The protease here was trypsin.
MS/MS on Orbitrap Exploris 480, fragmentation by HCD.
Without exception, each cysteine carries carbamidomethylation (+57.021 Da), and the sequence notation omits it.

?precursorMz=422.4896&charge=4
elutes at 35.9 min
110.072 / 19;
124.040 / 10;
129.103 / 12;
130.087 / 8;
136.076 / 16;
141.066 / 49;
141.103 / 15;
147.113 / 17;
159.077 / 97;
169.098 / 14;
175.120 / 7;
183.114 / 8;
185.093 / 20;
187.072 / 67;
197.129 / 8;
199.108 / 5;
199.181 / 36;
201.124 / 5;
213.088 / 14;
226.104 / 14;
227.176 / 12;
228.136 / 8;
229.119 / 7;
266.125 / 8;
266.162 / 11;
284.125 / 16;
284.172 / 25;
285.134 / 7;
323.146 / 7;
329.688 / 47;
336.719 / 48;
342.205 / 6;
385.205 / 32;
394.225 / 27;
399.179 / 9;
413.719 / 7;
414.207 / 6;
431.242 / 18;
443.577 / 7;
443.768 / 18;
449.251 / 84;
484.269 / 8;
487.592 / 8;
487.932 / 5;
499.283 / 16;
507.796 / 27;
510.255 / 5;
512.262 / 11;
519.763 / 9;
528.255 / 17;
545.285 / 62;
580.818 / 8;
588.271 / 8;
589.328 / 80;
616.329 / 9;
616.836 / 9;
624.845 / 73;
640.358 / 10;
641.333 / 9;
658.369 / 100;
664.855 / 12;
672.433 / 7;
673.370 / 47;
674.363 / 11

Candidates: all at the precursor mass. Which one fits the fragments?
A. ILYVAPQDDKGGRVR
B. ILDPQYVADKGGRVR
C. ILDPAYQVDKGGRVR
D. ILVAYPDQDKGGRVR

ILDPAYQVDKGGRVR, labeled C. Matching b and y ions: 6 for A, 10 for B, 13 for C and 6 for D.

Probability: 0.99
Peak annotations: 449.251 (y(12)^3+); 589.328 (y(10)^2+); 624.845 (y(11)^2+); 336.719 (y(6)^2+); 673.370 (y(12)^2+); 199.181 (a(2)); 507.796 (y(9)^2+); 394.225 (y(7)^2+); 443.768 (y(8)^2+); 499.283 (y(9)-NH3^2+); 284.125 (int(DPA)); 136.076 (immonium Y); 664.855 (y(12)-NH3^2+); 227.176 (b(2)); 616.836 (y(11)-NH3^2+ 13C); 616.329 (y(11)-NH3^2+); 580.818 (y(10)-NH3^2+); 487.592 (y(13)^3+); 175.120 (y(1)); 672.433 (y(6)); 342.205 (b(3))